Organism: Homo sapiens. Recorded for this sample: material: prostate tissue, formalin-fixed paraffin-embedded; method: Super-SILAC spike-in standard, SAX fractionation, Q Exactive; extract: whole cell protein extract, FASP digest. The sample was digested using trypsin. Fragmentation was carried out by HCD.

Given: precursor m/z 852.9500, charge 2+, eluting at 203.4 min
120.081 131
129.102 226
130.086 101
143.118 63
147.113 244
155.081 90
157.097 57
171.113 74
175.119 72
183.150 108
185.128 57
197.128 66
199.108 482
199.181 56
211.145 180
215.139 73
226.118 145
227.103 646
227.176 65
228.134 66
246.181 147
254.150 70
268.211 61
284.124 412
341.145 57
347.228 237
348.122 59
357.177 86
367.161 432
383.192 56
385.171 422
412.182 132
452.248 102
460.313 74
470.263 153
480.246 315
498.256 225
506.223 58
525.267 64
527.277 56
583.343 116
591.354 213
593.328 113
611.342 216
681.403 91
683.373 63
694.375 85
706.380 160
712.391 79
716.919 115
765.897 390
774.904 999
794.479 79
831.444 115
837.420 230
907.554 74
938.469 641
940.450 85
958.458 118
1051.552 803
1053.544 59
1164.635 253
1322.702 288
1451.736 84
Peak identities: 147.11 y1 +K, 246.18 y2 +V, 347.23 y3 +T, 460.31 y4 +L, 591.35 y5 +M, 706.38 y6 +D, 837.42 y7 +M, 938.47 y8 +T, 1051.55 y9 +L, 1164.64 y10 +I, 1322.70 y12 +GT, 1451.74 y13 +E, 774.90 y14++ +P, 157.10 b1 +(carb)-I, 254.15 b2 +P, 383.19 b3 +E, 130.09 y1-NH3, 765.90 y14-H2O++, 129.10 a1, 197.13 int(TI-H2O), 199.11 int(PE-CO), 199.18 int(IL-CO), 215.14 int(TI), 227.10 int(PE), 227.18 int(IL), 284.12 int(PEG), 348.12 int(TMD), 385.17 int(PEGT), 498.26 int(PEGTI), 611.34 int(PEGTIL)
Leading candidate: (carb)-IPEGTILTMDMLTVK
Assignment confidence: firm, 99%
Modified residues: carbamylation on the N-terminus
Chemical formula: C74H129N17O24S2
Explained intensity: 68%
Backbone bonds with an ion: 13 of 14
Taxon: Homo sapiens
Neutral mass: 1703.885 Da
Order not fixed by the main ion series: G4-T5